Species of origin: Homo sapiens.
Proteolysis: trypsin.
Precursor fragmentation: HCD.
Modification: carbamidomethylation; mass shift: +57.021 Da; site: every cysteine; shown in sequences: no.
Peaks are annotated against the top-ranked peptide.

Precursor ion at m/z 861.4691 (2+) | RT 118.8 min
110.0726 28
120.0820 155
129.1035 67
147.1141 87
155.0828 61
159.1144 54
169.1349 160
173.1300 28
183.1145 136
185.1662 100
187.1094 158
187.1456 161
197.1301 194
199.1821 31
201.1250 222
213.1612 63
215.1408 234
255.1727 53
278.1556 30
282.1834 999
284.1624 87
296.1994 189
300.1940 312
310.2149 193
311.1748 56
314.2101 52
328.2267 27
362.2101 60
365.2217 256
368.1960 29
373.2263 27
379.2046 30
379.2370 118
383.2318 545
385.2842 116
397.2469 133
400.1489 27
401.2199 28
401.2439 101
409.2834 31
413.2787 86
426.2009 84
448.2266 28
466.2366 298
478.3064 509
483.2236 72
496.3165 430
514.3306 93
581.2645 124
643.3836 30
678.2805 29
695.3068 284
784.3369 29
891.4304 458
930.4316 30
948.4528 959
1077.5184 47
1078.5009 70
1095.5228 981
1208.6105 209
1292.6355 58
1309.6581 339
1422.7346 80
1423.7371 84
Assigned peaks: 147.1141 = y1, 278.1556 = y2, 379.2046 = y3, 466.2366 = y4, 581.2645 = y5, 695.3068 = y6, 891.4304 = y8, 948.4528 = y9, 1095.5228 = y10, 1208.6105 = y11, 1309.6581 = y12, 1422.7346 = y13, 201.1250 = b2, 300.1940 = b3, 413.2787 = b4, 514.3306 = b5, 129.1035 = y1-18, 448.2266 = y4-18, 678.2805 = y6-17, 1077.5184 = y10-18, 1078.5009 = y10-17, 1292.6355 = y12-17, 183.1145 = b2-18, 282.1834 = b3-18, 496.3165 = b5-18, 173.1300 = a2, 385.2842 = a4, 155.0828 = int. GP, 159.1144 = int. SV-28, 169.1349 = int. PV-28, 185.1662 = int. VI-28, 187.1094 = int. SV, 187.1456 = int. IT-28, 197.1301 = int. PV, 213.1612 = int. VI, 215.1408 = int. IT, 296.1994 = int. VIT-18, 310.2149 = int. ITI-18, 311.1748 = int. PVN, 314.2101 = int. VIT, 328.2267 = int. ITI, 362.2101 = int. TIF, 368.1960 = int. GPVN, 401.2199 = int. FGPV, 401.2439 = int. SVIT, 426.2009 = int. PVNN[Deamidated], 120.0820 = imm. F, 1423.7371 = y13 isotope
ID: ISVITIFGPVNN[Deamidated]STMK
Estimated confidence: confident, 98%
Could also be: -
Explained intensity: 82%
Protein: Coiled-coil domain-containing protein 80 (CCDC80, Q76M96)
Protein positions: 657-672
Neutral mass: 1720.924 Da
Order not shown by the fragments: I1-S2, P9-V10